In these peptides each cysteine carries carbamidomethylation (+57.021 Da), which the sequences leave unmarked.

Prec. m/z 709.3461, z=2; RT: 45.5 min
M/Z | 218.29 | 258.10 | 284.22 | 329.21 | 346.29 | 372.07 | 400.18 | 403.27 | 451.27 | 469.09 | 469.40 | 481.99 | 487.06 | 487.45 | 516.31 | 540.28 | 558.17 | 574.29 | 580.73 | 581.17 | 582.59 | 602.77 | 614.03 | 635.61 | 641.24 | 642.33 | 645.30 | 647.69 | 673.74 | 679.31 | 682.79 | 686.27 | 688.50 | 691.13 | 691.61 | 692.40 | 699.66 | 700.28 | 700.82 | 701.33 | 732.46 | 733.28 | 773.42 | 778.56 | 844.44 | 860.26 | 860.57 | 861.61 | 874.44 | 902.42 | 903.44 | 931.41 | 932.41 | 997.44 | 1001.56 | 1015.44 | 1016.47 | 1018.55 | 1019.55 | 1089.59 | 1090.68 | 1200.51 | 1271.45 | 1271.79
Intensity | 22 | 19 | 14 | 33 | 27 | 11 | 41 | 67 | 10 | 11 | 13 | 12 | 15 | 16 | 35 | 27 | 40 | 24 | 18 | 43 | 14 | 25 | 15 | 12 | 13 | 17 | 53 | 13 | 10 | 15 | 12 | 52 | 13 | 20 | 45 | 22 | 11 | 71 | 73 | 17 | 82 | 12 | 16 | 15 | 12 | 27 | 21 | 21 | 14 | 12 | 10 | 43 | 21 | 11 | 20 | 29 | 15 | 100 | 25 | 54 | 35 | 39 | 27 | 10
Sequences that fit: {"ADAAASAQSELGQAK": "99%"}
Modified residues: none
Explained intensity: 68%
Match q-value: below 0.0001
Species: Prymnesium parvum
Precursor neutral mass: 1416.678 Da
Marked peaks:
- y2, 218.29
- y3, 346.29
- y4, 403.27
- y5, 516.31
- y6, 645.30
- y7, 732.46
- y8, 860.26
- y9, 931.41
- y10, 1018.55
- y11, 1089.59
- y12++, 581.17
- y14++, 673.74
- b3, 258.10
- b4, 329.21
- b5, 400.18
- b6, 487.06
- b7, 558.17
- b8, 686.27
- b9, 773.42
- b10, 902.42
- b11, 1015.44
- b13, 1200.51
- b14, 1271.45
- y10-NH3, 1001.56
- b6-H2O, 469.09
- b7-H2O, 540.28
- b11-H2O, 997.44
- a5, 372.07
- parent-H2O++, 700.28
- y7 13C, 733.28
- y9 13C, 932.41
- b11 13C, 1016.47
- y10 13C, 1019.55
- y11 13C, 1090.68

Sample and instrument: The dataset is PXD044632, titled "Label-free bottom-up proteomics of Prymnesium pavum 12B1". The material is from Prymnesium parvum. For digestion, trypsin was used. MS instrument: Orbitrap Fusion | fragmentation: CID. Fragment m/z values are accurate only to about 0.5.